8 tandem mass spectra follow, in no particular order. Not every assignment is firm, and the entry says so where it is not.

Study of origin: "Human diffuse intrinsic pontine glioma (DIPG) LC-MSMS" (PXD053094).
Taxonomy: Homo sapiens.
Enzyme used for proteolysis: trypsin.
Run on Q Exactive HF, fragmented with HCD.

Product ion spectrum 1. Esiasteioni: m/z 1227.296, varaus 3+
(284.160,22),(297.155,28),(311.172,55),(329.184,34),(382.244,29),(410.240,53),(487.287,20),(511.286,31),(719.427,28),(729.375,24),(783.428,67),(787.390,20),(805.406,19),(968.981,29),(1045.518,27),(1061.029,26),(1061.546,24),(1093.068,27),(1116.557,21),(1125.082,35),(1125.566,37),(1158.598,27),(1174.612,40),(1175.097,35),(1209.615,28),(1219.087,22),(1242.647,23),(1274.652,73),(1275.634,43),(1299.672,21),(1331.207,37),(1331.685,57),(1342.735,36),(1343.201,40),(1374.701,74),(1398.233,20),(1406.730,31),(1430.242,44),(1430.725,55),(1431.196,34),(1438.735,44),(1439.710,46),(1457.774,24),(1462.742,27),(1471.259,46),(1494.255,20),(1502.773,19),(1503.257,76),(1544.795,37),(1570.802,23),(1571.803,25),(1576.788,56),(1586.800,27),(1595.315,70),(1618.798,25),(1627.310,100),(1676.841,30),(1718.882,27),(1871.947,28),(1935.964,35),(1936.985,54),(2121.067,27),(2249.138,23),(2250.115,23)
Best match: GIGTVTFEQSIEAVQAISMFNGQLLFDRPM(+15.99)HVK
Conf.: 0.90
Formula: C164H259N43O49S2 | Protein match: Heterogeneous nuclear ribonucleoprotein M (HNRNPM, P52272)
Matched peaks:
  311.172 b4-H2O
  329.184 b4
  410.240 b5-H2O
  511.286 b6-H2O
  719.427 y6-CH4SO
  783.428 y6
  787.390 b8-H2O
  805.406 b8
  1045.518 y8
  1116.557 b11-NH3
  1158.598 y9
  1209.615 y21^2
  1438.735 y12-H2O
  1494.255 y26-NH3^2
  1502.773 y26^2
  1570.802 y13
  1571.803 y13+i
  1871.947 y16-CH4SO
  1935.964 y16

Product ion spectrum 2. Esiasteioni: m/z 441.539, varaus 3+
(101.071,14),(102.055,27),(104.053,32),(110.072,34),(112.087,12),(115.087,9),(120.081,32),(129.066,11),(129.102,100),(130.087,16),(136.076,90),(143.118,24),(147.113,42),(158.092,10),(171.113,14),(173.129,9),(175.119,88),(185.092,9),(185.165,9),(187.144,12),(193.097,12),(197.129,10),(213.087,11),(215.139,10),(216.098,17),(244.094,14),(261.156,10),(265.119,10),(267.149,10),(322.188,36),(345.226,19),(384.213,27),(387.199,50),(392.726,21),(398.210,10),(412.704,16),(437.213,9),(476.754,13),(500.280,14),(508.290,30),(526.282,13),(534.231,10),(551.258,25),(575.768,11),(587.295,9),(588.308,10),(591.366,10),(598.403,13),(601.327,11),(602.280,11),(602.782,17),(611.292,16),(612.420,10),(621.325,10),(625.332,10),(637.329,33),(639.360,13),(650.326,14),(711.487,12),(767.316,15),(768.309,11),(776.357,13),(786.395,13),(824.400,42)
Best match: MGYNAC(+71.04)TLHGGK
Conf.: 0.90
Formula: C55H87N17O17S2 | Protein match: Probable ATP-dependent RNA helicase DDX23 (DDX23, Q9BUQ8)
Matched peaks:
  104.053 immonium M
  110.072 immonium H
  129.102 y1-H2O
  130.087 y1-NH3
  136.076 immonium Y
  147.113 y1
  261.156 y3
  398.210 y4
  786.395 y7

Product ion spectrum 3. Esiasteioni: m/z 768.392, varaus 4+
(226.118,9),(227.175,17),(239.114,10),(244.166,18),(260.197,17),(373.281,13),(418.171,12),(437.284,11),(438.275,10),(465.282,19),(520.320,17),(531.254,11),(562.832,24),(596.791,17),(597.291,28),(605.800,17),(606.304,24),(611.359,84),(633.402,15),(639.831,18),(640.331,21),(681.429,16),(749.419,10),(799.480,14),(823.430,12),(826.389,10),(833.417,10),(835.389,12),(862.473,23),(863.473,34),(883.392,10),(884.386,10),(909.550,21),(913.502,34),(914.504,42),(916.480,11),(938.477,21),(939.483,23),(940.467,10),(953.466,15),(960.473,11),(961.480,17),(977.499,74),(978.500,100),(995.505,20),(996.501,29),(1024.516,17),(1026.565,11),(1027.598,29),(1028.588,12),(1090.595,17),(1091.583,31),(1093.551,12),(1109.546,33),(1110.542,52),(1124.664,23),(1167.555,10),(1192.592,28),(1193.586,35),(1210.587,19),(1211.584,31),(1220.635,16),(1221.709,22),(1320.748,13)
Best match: FSNSIPQSQTGNSETATPTNVDLPQVIPK
Conf.: 0.60
Matched peaks:
  244.166 y2
  418.171 b4-H2O
  531.254 b5-H2O
  681.429 y6
  909.550 y8
  1320.748 y12

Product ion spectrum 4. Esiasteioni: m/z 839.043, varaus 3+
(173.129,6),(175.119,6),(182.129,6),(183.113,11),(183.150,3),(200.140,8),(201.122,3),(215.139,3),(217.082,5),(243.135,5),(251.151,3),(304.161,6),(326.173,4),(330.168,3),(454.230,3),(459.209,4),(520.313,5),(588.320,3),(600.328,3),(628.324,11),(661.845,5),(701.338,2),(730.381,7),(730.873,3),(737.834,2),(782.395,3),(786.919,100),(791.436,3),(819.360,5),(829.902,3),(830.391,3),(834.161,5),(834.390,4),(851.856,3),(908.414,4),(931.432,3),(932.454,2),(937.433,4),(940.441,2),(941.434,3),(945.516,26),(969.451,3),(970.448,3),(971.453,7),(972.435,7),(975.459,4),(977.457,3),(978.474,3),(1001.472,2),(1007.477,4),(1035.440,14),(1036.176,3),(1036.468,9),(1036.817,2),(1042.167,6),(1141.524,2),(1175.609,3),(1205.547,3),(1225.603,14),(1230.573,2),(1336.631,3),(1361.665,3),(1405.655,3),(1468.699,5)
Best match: TDIELEIYGM(+15.99)EGIPEKDM(+15.99)DER
Conf.: 0.90
Formula: C105H167N25O42S2 | Protein match: BUB3-interacting and GLEBS motif-containing protein ZNF207 (ZNF207, O43670)
Matched peaks:
  175.119 y1
  217.082 b2
  304.161 y2
  330.168 b3
  459.209 b4
  701.338 b6
  972.435 y16^2
  975.459 b17^2
  1035.440 y8
  1141.524 y19-NH3^2
  1205.547 y10

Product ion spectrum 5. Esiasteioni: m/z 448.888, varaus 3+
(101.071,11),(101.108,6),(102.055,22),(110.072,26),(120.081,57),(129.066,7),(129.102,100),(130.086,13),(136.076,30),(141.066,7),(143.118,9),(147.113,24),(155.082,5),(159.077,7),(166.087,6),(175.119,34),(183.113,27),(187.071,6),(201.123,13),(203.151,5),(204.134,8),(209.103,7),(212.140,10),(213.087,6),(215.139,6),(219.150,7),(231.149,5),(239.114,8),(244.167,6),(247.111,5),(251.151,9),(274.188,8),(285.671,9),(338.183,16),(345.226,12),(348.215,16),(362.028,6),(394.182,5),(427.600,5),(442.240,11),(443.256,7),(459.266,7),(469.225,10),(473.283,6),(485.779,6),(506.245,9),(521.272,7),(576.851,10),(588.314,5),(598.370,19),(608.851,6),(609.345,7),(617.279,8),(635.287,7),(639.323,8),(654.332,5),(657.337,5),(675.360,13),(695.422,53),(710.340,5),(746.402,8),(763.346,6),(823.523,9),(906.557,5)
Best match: THVMLGAETEEK
Conf.: 0.99
Formula: C56H93N15O21S
Matched peaks:
  101.108 immonium K
  102.055 immonium E
  110.072 immonium H
  129.102 y1-H2O
  130.086 y1-NH3
  147.113 y1
  239.114 b2
  338.183 b3
  469.225 b4
  506.245 y4
  617.279 y5-H2O
  635.287 y5
  639.323 b6
  763.346 y7

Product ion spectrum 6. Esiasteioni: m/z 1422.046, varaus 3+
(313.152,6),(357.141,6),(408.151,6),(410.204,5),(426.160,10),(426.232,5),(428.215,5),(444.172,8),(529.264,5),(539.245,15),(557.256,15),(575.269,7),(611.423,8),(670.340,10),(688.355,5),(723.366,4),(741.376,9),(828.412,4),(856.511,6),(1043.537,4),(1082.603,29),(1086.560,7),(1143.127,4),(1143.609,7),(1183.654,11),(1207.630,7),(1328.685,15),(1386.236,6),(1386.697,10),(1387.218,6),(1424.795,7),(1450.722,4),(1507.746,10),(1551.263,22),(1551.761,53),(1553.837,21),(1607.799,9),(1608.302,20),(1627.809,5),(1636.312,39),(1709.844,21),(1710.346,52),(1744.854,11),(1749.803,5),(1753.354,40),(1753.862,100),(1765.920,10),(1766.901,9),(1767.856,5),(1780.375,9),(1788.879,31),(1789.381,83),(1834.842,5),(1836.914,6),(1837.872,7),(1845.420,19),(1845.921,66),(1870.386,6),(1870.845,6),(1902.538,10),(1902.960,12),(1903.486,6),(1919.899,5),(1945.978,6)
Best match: ESASSILASFGLSNEDLEELSRYPDEQLTPENMPLILR
Conf.: 0.99
Formula: C185H295N47O66S | Protein match: Zinc finger protein 638 (ZNF638, Q14966)
Matched peaks:
  357.141 b4-H2O
  444.172 b5-H2O
  557.256 b6-H2O
  575.269 b6
  611.423 y5
  670.340 b7-H2O
  688.355 b7
  741.376 b8-H2O
  828.412 b9-H2O
  856.511 y7
  1082.603 y9
  1086.560 y18^2
  1183.654 y10
  1207.630 y20^2
  1328.685 y22^2
  1424.795 y12
  1450.722 y24^2
  1507.746 y25^2
  1551.263 y26^2
  1551.761 y26^2+i
  1553.837 y13
  1607.799 y27^2
  1608.302 y27^2+i
  1627.809 y28-NH3^2
  1636.312 y28^2
  1709.844 y29^2
  1710.346 y29^2+i
  1744.854 y30-NH3^2
  1753.354 y30^2
  1753.862 y30^2+i
  1765.920 y15
  1780.375 y31-NH3^2
  1788.879 y31^2
  1789.381 y31^2+i
  1836.914 y32-NH3^2
  1845.420 y32^2
  1845.921 y32^2+i

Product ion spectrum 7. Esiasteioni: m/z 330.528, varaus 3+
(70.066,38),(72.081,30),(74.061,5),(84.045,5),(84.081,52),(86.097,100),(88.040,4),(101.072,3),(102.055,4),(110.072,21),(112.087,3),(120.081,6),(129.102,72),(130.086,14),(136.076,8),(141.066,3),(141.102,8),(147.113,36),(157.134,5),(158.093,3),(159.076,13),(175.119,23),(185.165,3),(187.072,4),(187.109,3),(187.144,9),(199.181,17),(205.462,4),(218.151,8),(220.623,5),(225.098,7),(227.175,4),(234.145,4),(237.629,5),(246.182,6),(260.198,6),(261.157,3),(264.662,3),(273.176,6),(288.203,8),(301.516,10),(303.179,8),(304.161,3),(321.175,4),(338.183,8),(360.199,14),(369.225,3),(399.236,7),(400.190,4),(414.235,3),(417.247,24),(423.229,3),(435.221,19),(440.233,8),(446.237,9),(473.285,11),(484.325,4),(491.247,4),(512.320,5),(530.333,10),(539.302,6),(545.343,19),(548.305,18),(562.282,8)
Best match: SHLIVHQR
Conf.: 0.65
Next best: SHLLVHQR (0.10)
The I/L forms fit the peaks equally well.
Matched peaks under the best match:
  72.081 immonium V
  84.045 immonium Q-NH3
  86.097 immonium L/I
  101.072 immonium Q
  110.072 immonium H
  112.087 immonium R-NH3
  158.093 y1-NH3
  175.119 y1
  220.623 y3^2
  225.098 b2
  301.516 y7^3
  303.179 y2
  338.183 b3
  440.233 y3
  539.302 y4

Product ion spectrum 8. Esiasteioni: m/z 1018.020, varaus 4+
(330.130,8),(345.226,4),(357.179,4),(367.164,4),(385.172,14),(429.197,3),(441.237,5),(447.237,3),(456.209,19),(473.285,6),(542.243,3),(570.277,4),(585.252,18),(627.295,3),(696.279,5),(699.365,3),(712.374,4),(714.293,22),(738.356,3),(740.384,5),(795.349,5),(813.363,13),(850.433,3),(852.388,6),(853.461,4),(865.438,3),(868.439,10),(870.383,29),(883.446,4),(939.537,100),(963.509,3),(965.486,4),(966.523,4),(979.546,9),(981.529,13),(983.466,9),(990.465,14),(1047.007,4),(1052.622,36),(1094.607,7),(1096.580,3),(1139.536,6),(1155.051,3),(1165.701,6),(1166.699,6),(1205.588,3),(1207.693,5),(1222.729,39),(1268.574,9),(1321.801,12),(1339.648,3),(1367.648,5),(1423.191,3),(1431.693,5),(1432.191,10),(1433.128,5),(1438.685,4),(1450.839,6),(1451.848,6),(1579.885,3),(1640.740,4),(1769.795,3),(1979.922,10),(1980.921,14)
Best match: IIPTLEEGLQLPSPTATSQLPLESDAVEC(+71.04)LNYQHYK
Conf.: 0.90
Formula: C181H286N44O60S | Protein match: Heterogeneous nuclear ribonucleoprotein K (HNRNPK, P61978)
Matched peaks:
  447.237 y3
  570.277 y8^2
  738.356 y5
  853.461 b8
  965.486 y7
  990.465 y16^2
  1047.007 y17^2
  1094.607 b10
  1139.536 y8
  1207.693 b11
  1268.574 y9
  1339.648 y23^2
  1367.648 y10
  1423.191 y25-NH3^2
  1431.693 y25^2
  1432.191 y25^2+i
  1438.685 y11
  1640.740 y13
  1769.795 y14
  1979.922 y16
  1980.921 y16+i